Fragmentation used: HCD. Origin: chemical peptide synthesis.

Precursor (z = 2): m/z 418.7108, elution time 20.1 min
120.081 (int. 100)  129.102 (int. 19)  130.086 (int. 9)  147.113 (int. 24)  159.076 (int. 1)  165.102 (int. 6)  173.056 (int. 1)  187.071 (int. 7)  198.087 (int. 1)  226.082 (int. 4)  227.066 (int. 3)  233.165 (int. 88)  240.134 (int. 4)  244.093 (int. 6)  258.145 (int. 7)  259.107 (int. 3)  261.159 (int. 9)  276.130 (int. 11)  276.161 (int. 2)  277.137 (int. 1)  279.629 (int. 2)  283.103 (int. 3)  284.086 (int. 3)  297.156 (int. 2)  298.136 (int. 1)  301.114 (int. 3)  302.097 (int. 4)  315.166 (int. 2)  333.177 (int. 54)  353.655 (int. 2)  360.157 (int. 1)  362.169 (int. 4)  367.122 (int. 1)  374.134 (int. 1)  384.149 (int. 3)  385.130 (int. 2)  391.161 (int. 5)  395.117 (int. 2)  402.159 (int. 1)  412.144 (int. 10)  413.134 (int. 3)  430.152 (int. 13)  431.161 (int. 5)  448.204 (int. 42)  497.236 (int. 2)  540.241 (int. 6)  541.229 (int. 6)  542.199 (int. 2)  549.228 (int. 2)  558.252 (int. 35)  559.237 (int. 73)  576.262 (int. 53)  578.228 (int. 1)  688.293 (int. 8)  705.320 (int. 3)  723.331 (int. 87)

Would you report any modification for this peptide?
No, nothing to report.

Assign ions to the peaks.
ion	m/z
y1	147.113
y3	333.177
y4	448.204
y5	576.262
y6	723.331
y6++	362.169
b2	261.159
y1-H2O	129.102
y1-NH3	130.086
y2-H2O	258.145
y3-H2O	315.166
y5-H2O	558.252
y5-NH3	559.237
y5-H2O++	279.629
y6-H2O	705.320
y6-NH3++	353.655
a2	233.165
int(GE-CO)	159.076
int(DG)	173.056
int(GE)	187.071
int(QD)	244.093
int(DGE-H2O)	284.086
int(QDG)	301.114
int(DGE)	302.097
int(FQD)	391.161
immonium F	120.081

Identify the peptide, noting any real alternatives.
LFQDGEK - 99%

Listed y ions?
y1, y3, y4, y5 and y6.